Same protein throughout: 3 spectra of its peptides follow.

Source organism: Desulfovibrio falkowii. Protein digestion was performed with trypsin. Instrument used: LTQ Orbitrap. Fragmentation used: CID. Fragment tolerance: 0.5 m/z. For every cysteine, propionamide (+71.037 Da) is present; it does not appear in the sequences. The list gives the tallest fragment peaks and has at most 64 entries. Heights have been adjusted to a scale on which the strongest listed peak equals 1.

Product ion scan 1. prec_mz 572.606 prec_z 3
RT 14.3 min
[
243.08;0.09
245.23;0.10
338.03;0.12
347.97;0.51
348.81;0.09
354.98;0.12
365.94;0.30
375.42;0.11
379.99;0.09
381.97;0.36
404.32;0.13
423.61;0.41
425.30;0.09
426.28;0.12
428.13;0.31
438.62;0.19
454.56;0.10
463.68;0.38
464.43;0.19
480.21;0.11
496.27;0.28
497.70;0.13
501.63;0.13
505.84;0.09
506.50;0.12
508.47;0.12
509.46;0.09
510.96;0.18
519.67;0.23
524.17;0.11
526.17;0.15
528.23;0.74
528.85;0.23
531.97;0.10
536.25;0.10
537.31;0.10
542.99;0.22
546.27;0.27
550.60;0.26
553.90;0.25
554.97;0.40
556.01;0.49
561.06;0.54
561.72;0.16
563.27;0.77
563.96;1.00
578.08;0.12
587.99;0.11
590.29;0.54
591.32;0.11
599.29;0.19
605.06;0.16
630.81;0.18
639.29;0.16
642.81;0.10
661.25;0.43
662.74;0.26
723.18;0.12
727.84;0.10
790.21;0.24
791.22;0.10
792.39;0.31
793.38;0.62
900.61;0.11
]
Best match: KPKADEADAEAAKEEN
Confidence: 0.99
Peak assignments: 425.30 b4; 428.13 b8^2+; 463.68 b9^2+; 528.23 b10^2+; 554.97 b11-18^2+; 563.96 b11^2+; 590.29 y5; 591.32 y5 13C; 599.29 b12^2+; 661.25 y6; 727.84 b14^2+; 790.21 y7; 791.22 y7 13C; 792.39 b15^2+

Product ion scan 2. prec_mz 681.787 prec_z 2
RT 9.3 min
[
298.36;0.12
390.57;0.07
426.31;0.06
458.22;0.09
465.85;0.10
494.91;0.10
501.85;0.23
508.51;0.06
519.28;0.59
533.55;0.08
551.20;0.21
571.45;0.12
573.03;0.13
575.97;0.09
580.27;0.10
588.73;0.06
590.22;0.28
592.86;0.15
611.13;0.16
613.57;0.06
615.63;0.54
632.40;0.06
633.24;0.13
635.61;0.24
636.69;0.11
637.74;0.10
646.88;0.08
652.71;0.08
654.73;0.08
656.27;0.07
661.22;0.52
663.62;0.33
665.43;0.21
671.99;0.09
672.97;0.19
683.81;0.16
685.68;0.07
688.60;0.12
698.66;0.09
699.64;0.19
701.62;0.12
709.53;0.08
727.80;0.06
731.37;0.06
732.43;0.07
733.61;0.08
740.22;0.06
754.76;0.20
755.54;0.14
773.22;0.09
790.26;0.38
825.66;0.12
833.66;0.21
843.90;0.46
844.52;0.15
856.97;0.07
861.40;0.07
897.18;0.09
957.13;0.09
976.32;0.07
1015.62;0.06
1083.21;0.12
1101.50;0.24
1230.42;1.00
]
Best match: ADEADAEAAKEEN
Confidence: 0.99
Peak assignments: 501.85 b5; 519.28 y4; 551.20 b11^2+; 573.03 b6; 588.73 y11^2+; 590.22 y5; 615.63 b12^2+; 661.22 y6; 672.97 precursor-18^2+; 773.22 b8; 790.26 y7; 861.40 y8; 976.32 y9; 1101.50 b11; 1230.42 b12

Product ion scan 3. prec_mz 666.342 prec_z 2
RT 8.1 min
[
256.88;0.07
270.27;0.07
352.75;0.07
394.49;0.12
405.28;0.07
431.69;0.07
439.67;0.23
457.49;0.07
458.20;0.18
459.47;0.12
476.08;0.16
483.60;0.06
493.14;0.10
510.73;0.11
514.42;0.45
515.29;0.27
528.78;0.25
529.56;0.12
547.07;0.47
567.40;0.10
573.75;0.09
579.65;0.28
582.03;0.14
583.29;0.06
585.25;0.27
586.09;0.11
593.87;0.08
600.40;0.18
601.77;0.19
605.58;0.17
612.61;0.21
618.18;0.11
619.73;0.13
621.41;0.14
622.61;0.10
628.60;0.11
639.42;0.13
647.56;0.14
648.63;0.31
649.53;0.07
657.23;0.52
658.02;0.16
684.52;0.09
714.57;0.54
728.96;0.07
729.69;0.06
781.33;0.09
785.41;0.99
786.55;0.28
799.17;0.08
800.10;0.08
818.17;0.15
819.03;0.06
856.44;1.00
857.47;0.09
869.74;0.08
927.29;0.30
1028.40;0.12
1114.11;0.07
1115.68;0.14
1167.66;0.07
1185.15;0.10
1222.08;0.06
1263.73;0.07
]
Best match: SSETAAAEAPKAAK
Confidence: 0.99
Peak assignments: 405.28 b4; 458.20 b5-18; 476.08 b5; 514.42 y5; 547.07 b6; 567.40 y6-18; 585.25 y6; 586.09 y6 13C; 618.18 b7; 657.23 precursor-18^2+; 714.57 y7; 785.41 y8; 786.55 y8 13C; 800.10 b9-18; 818.17 b9; 819.03 b9 13C; 856.44 y9; 857.47 y9 13C; 927.29 y10; 1028.40 y11; 1167.66 b13-18

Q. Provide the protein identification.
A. Large ribosomal subunit protein bL17 (rplQ, A0ABQ0E987).

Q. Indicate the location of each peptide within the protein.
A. SSETAAAEAPKAAK (119-132), KPKADEADAEAAKEEN (155-170), ADEADAEAAKEEN (158-170).

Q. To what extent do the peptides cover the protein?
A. They cover 30 of 170 residues (18%).